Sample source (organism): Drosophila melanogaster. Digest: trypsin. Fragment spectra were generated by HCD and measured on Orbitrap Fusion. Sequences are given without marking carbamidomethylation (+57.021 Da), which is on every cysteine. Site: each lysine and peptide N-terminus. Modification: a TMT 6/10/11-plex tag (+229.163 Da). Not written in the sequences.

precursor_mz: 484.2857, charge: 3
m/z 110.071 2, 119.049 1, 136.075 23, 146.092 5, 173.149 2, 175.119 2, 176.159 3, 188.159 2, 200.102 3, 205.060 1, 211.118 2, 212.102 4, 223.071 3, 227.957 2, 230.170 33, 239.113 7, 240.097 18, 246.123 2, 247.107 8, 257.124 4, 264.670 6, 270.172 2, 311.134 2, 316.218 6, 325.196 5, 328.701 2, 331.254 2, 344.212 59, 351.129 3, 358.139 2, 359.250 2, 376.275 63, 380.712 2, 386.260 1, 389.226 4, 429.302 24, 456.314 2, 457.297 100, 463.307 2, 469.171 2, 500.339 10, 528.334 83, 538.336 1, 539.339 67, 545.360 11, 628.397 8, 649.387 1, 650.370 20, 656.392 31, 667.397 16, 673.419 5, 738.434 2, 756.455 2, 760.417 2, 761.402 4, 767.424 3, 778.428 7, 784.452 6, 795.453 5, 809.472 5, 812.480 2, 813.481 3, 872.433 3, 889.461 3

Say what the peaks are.
b2	457.30
b3	528.33
y2	539.34
y1	376.28
b1	344.21
whole tag	230.17
b4	656.39
a2	429.30
imm(Y)	136.08
y3-NH3	650.37
y3	667.40
a3	500.34
a4	628.40
y4-NH3	778.43
a1	316.22
b5	784.45
y4	795.45
internal-QQ	257.12
internal-AQ	200.10
b5-NH3	767.42
y2^2	270.17
a5	756.46
y1-NH3	359.25
y3-H2O	649.39

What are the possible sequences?
NLAQQQYK (confident, 99%)

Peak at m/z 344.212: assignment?
Ion b1 is the peak at m/z 344.212: the first residue (N), charge 1+.